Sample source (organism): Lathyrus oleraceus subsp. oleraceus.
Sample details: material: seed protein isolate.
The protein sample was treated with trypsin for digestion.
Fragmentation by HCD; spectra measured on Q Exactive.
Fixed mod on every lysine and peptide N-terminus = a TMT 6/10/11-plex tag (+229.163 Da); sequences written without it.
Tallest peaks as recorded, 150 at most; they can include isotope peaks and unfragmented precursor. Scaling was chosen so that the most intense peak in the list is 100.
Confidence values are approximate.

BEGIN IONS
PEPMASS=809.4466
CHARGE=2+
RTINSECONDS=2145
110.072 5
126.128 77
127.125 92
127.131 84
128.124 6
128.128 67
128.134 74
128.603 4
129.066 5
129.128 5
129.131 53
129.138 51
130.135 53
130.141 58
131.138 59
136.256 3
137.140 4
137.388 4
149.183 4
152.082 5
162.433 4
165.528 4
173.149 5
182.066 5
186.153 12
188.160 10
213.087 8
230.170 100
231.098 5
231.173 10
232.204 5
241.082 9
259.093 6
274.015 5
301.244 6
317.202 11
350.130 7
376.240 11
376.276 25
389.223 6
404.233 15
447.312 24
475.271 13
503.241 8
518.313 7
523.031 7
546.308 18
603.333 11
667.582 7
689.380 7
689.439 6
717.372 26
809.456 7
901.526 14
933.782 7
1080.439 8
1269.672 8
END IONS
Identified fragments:
* 126.128 = tag reporter
* 127.125 = tag reporter
* 127.131 = tag reporter
* 128.124 = tag reporter
* 128.128 = tag reporter
* 128.134 = tag reporter
* 129.128 = tag reporter
* 129.131 = tag reporter
* 129.138 = tag reporter
* 130.135 = tag reporter
* 130.141 = tag reporter
* 131.138 = tag reporter
* 230.170 = whole tag
* 231.173 = whole tag isotope
* 317.202 = b1
* 376.240 = a2
* 376.276 = y1
* 404.233 = b2
* 447.312 = y2
* 475.271 = b3
* 518.313 = a4
* 546.308 = b4
* 603.333 = b5
* 689.380 = a6
* 689.439 = y4
* 717.372 = b6
* 901.526 = y6
Hits:
  SSAAGNPDEIAK: 99%
Modifications: only the fixed ones; Molecular formula: C63[13C]8H118N16[15N]2O24; Mass error: +0.7 ppm; Matched intensity: 84%; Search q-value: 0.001; Protein's organism: Pisum sativum; Neutral mass: 1616.879 Da; Order not shown by the fragments: P7-D8, E9-I10